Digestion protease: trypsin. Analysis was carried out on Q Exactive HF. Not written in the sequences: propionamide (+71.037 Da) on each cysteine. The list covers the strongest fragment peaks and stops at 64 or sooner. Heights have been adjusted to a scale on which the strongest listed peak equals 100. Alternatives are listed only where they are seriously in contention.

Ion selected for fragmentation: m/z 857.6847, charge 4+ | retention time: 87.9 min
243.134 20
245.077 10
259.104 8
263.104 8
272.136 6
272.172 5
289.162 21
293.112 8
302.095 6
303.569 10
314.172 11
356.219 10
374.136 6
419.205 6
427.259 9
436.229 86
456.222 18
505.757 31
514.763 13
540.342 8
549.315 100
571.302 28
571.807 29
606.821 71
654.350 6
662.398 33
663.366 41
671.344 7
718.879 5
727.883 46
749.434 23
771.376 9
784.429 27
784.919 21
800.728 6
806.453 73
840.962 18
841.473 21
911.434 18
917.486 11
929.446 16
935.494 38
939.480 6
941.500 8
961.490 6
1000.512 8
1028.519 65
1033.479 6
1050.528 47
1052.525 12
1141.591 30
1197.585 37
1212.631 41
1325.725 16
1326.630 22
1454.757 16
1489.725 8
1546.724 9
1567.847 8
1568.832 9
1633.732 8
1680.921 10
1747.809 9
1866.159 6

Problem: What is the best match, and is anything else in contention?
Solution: RPPTFGDASVIALELLNSGYEFDEGSIIFNR
Probability: 99%

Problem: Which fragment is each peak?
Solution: y2 (289.16) | y3 (436.23) | y4 (549.32) | y5 (662.40) | y6 (749.43) | y7 (806.45) | y8 (935.49) | y9 (1050.53) | y10 (1197.59) | y11 (1326.63) | y12 (1489.73) | y13 (1546.72) | y14 (1633.73) | y15 (1747.81) | b7 (771.38) | b9 (929.45) | b10 (1028.52) | b10++ (514.76) | b11 (1141.59) | b11++ (571.30) | b12 (1212.63) | b12++ (606.82) | b13 (1325.73) | b13++ (663.37) | b14 (1454.76) | b14++ (727.88) | b15 (1567.85) | b15++ (784.43) | b16 (1680.92) | b16++ (840.96) | b18++ (941.50) | y2-NH3 (272.14) | y3-NH3 (419.21) | y8-H2O (917.49) | y9-NH3 (1033.48) | b9-H2O (911.43) | b9-H2O++ (456.22) | b10-H2O++ (505.76) | b13-H2O++ (654.35) | b14-H2O++ (718.88) | b19-NH3++ (961.49) | LE internal (243.13) | DE internal (245.08) | NSG internal (259.10) | FD internal (263.10) | YE internal (293.11) | DEG internal (302.10) | ALE internal (314.17) | LEL internal (356.22) | b11++ M+1 (571.81)

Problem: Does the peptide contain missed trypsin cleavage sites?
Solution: Missed sites: 0.

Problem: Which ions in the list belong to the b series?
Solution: b7, b9, b10, b11, b12, b13, b14, b15, b16 and b18.